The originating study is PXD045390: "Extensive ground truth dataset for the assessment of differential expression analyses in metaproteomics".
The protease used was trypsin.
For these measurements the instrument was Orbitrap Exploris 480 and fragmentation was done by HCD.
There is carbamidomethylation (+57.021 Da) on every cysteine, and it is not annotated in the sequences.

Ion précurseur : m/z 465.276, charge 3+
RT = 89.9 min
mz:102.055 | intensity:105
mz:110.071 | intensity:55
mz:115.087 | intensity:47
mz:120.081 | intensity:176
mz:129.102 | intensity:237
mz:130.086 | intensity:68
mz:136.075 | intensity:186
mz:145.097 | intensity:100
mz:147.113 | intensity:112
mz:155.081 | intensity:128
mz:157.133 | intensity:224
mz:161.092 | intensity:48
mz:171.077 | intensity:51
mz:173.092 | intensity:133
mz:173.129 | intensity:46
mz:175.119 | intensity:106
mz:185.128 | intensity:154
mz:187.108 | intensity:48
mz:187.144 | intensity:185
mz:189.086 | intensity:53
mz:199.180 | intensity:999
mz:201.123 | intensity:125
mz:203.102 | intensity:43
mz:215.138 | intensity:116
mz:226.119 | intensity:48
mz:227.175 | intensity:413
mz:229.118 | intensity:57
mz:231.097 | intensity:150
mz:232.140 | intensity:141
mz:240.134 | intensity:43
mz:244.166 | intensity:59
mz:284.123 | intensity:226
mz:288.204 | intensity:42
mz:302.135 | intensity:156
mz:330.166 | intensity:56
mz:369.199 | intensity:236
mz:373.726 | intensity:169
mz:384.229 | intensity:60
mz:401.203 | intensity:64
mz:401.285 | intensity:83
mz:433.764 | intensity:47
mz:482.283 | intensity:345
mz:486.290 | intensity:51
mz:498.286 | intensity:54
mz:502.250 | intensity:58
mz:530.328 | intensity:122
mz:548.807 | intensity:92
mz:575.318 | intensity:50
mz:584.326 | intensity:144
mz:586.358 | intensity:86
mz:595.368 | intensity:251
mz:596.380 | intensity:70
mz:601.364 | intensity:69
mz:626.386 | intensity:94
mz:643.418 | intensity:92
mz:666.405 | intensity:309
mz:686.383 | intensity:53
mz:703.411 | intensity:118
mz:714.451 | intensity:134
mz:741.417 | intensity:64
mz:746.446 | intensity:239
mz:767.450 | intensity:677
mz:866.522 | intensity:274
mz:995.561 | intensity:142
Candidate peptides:
  ILATEVTAILHGR (medium)
  LLATEVTAILHGR (very low)
Measured neutral mass: 1392.806 Da
Peak assignments (first sequence): 199.180 (a2); 767.450 (y7); 227.175 (b2); 482.283 (y4); 666.405 (y6); 866.522 (y8); 595.368 (y5); 369.199 (y3); 284.123 (internal ATE-H2O); 157.133 (internal LA-CO); 302.135 (internal ATE); 185.128 (internal LA); 231.097 (internal TE); 584.326 (y11++); 995.561 (y9); 232.140 (y2); 173.092 (internal AT); 155.081 (internal AT-H2O); 201.123 (internal VT); 175.119 (y1); 102.055 (imm E); 145.097 (internal AT-CO); 548.807 (y10++); 401.203 (internal ATEV); 384.229 (y7++); 229.118 (internal EV); 330.166 (internal TEV); 110.071 (imm H); 498.286 (y9++); 575.318 (y11-H2O++); 433.764 (y8++); 173.129 (internal VT-CO); 203.102 (internal TE-CO)